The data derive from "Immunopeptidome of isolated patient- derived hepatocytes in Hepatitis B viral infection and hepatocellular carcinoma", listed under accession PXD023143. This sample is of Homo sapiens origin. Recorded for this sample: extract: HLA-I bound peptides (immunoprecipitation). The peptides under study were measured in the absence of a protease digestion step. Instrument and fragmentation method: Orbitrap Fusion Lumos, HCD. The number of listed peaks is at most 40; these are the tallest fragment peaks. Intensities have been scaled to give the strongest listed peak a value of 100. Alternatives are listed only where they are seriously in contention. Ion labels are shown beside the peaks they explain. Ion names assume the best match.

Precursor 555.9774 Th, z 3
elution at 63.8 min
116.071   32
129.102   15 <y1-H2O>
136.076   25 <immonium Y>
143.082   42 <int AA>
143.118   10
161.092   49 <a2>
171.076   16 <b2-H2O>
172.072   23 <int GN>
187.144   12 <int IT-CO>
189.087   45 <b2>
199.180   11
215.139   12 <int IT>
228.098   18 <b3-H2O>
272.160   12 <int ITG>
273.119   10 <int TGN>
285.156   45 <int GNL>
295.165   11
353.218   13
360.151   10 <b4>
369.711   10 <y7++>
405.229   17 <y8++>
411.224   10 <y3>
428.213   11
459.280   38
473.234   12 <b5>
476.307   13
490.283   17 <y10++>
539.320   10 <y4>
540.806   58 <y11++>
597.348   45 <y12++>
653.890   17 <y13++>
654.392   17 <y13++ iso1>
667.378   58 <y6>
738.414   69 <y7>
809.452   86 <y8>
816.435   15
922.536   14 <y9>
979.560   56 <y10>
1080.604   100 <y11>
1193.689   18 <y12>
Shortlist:
1. STGNLITGLAAGAKTYK [99%]
Elemental formula: C73H124N20O24 | Calculated mass: 1664.9097 Da | Intensity explained: 86% | Cleavages seen: 11 of 16 | Protein's organism: Homo sapiens | Measured neutral mass: 1664.910 Da | Residues the ladder does not order: S1-T2, G3-N4, G12-A13, T15-K17